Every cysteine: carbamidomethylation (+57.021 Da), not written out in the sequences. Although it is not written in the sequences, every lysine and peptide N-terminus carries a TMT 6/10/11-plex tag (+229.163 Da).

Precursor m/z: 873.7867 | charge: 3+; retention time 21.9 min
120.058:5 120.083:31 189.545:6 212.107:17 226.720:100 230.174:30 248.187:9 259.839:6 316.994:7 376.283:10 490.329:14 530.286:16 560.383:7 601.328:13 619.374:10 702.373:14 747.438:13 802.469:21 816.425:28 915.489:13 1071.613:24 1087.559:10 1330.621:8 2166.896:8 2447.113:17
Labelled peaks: 120.08: F immonium | 212.11: internal PN | 230.17: cleaved tag | 376.28: y1 | 490.33: y2 | 530.29: b3 | 601.33: b4 | 619.37: y3 | 702.37: b5 | 747.44: y4 | 816.43: b6 | 915.49: b7 | 1071.61: y7 | 1087.56: b9 | 1330.62: b12
Assignment: GQDATNVGDEGGFAPNIQENK (prob. 99%)
PTMs: only the fixed ones | Molecular formula: C105[13C]8H177N29[15N]2O40 | Calculated monoisotopic mass: 2618.2978 Da | Precursor mass error: +15.4 ppm | Explained intensity: 58% | Bond coverage: 12 of 20 | Precursor neutral mass: 2618.338 Da | Order not shown by the fragments: G1-D3, G8-D9, E10-G12, F13-A14, P15-I17

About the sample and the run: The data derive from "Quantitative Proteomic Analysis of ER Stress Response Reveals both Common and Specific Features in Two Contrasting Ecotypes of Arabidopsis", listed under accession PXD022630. Species: Arabidopsis thaliana. Whole 9-day-old seedlings treated 12 h with 5 µg/mL tunicamycin or untreated; urea lysis, TCA precipitation, trypsin digestion, TMT labelling, high-pH reverse-phase fractionation, nanoLC-MS/MS on Q Exactive Plus. Recorded for this sample: material: whole seedlings. enzyme=trypsin. Frag. method: HCD.